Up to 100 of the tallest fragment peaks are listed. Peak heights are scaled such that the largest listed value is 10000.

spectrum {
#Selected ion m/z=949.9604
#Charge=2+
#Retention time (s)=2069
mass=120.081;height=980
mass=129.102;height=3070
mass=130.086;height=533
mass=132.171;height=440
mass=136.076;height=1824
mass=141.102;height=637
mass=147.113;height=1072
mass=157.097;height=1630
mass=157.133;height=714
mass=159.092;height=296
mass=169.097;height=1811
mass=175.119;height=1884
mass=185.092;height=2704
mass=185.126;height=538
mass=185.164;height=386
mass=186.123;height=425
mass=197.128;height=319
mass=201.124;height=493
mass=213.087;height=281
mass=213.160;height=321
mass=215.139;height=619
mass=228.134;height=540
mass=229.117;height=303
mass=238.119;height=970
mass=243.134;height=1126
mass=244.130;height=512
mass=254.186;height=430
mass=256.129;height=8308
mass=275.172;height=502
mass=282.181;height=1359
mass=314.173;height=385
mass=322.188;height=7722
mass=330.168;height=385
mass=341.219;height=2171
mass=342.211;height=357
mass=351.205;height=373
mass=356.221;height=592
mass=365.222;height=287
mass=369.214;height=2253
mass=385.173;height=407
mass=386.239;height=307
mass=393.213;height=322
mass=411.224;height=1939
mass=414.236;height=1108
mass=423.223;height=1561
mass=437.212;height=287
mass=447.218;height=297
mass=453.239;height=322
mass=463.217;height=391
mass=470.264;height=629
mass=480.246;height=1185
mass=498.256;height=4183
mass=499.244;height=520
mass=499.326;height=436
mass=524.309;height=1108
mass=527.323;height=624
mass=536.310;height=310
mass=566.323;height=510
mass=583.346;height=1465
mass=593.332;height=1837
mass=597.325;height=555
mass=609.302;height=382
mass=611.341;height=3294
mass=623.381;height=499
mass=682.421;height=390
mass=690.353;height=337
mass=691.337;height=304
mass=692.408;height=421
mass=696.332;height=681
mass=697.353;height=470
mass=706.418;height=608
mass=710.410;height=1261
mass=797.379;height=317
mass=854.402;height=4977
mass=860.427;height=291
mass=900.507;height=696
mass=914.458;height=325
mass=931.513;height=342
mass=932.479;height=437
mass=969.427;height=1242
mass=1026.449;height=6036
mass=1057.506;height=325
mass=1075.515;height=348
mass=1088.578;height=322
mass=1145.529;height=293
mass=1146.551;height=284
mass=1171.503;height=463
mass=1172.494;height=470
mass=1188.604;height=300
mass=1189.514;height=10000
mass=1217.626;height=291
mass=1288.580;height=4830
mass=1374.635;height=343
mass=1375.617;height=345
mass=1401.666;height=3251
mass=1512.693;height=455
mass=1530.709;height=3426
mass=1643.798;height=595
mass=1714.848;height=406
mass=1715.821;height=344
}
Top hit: SPAIELVYGDGTSATDFR
Assignment confidence: very high, 99%
Other possibilities: n/a
Backbone bonds with an ion: 15 of 17 | Order taken from the database: S1-P2, A14-T15
Marked peaks: imm(F) 120.081, imm(Y) 136.076, int. PA-CO 141.102, a2 157.097, int. PA 169.097, y1 175.119, b2 185.092, int. LV-CO 185.164, int. LV 213.160, int. IE-CO 215.139, a3 228.134, b3-H2O 238.119, int. IE 243.134, b3 256.129, int. PAI 282.181, int. AIE 314.173, y2 322.188, a4 341.219, b4-H2O 351.205, int. IEL 356.221, b4 369.214, int. PAIE 411.224, y3 437.212, a5 470.264, b5-H2O 480.246, b5 498.256, int. PAIEL 524.309, a6 583.346, b6-H2O 593.332, y5 609.302, b6 611.341, int. PAIELV 623.381, y6 696.332, b7 710.410, y7 797.379, y8 854.402, y9 969.427, y10 1026.449, y11-H2O 1171.503, y11-NH3 1172.494, y11 1189.514, y12 1288.580, y13 1401.666, y14-H2O 1512.693, y14 1530.709, y15 1643.798

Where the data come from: For digestion, trypsin was used. Peptides were fragmented with HCD and the spectra were recorded on Q Exactive HF.